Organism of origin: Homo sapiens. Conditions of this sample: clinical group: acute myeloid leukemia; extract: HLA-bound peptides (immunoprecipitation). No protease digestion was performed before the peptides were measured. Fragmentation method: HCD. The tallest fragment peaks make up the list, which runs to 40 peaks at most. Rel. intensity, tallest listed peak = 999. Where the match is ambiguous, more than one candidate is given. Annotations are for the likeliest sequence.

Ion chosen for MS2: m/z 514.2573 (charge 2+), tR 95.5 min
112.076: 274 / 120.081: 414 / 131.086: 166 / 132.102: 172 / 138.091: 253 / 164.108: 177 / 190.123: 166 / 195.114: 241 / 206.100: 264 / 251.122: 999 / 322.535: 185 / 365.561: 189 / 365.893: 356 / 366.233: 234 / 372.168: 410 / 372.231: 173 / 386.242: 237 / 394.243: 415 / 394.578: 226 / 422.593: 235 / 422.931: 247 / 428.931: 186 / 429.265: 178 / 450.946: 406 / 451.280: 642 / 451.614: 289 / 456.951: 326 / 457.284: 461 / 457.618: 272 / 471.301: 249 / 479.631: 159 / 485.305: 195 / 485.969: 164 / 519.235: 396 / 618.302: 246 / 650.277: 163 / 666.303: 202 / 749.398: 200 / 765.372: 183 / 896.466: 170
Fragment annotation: 251.122 a2 | 120.081 immonium F | 749.398 y6 | 132.102 y1 | 896.466 y7 | 650.277 b5
Putative peptide: MFYAHFVL - fairly high
PTMs: none
Elemental formula: C52H70N10O10S
Precursor mass error: +0.3 ppm
From protein: Double-strand-break repair protein rad21 homolog (RAD21, O60216)
Protein positions: 1-8
Taxon: Homo sapiens
Order taken from the database: Y3-H5, F6-V7